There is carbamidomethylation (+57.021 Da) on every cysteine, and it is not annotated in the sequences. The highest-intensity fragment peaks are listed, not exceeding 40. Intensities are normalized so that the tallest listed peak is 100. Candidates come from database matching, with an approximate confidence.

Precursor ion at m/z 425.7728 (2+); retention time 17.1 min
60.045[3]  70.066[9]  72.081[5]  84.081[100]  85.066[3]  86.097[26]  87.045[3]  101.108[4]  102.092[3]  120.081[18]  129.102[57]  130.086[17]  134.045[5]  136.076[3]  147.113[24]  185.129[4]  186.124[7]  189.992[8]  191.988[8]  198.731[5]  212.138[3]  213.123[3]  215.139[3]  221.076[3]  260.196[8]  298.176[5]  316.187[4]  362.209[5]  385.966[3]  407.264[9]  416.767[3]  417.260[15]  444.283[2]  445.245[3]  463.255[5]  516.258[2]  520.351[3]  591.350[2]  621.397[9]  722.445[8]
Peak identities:
- immonium K-17, 84.081
- immonium L/I, 86.097
- a1, 101.108
- immonium F, 120.081
- y1-18, 129.102
- y1-17, 130.086
- y1, 147.113
- b2-18, 212.138
- b2-17, 213.123
- y2, 260.196
- internal TTI-18, 298.176
- internal TTI, 316.187
- internal TIF, 362.209
- y3, 407.264
- precursor-18^2, 416.767
- precursor-17^2, 417.260
- b4, 444.283
- internal TTIF, 463.255
- y4, 520.351
- b5, 591.350
- y5, 621.397
- y6, 722.445
Proposed sequence: KTTIFIK
Conf.: 99%
Competing matches: -
Formula: C41H71N9O10
Protein: Mucin-2 (Muc2, Q80Z19)
Organism: Mus musculus
Observed mass: 849.531 Da
Residues whose order the peaks leave open: none

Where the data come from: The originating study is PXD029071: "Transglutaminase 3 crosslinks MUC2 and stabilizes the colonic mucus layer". The sample originates from Mus musculus. The study asks whether transglutaminase 3 (TGM3) cross-links the MUC2 mucin and stabilizes the colonic mucus layer. Colonic mucus from wild-type and Tgm3 knockout mice was separated by composite agarose-PAGE, and MUC2 bands were excised and analysed by LC-MS/MS to characterise the mucin. Sample details: strain: C57BL/6N; material: colonic mucus, MUC2 gel band; genotype: wild type. enzyme=trypsin. Fragmentation was carried out by HCD, with Q Exactive HF as the instrument.